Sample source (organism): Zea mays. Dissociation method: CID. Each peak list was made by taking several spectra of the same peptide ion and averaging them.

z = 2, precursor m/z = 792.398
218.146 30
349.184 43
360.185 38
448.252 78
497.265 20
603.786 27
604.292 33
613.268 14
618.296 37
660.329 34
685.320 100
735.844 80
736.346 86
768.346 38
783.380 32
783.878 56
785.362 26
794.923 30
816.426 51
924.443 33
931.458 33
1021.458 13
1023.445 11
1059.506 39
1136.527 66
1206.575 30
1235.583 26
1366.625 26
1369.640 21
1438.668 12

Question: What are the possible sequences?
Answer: ITYFQDRPDVMAK
Probability: 99%

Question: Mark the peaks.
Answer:
| m/z | ion |
|---|---|
| 218.146 | y2 |
| 349.184 | y3 |
| 360.185 | b3-18 |
| 448.252 | y4 |
| 603.786 | y10(2+) |
| 604.292 | y10(2+) isotope |
| 618.296 | b10(2+) |
| 660.329 | y6 |
| 685.320 | y11(2+) |
| 735.844 | y12(2+) |
| 736.346 | y12(2+) isotope |
| 768.346 | b6 |
| 783.380 | prec-18(2+) |
| 783.878 | prec-17(2+) |
| 816.426 | y7 |
| 924.443 | b7 |
| 931.458 | y8 |
| 1059.506 | y9 |
| 1136.527 | b9 |
| 1206.575 | y10 |
| 1235.583 | b10 |
| 1366.625 | b11 |
| 1369.640 | y11 |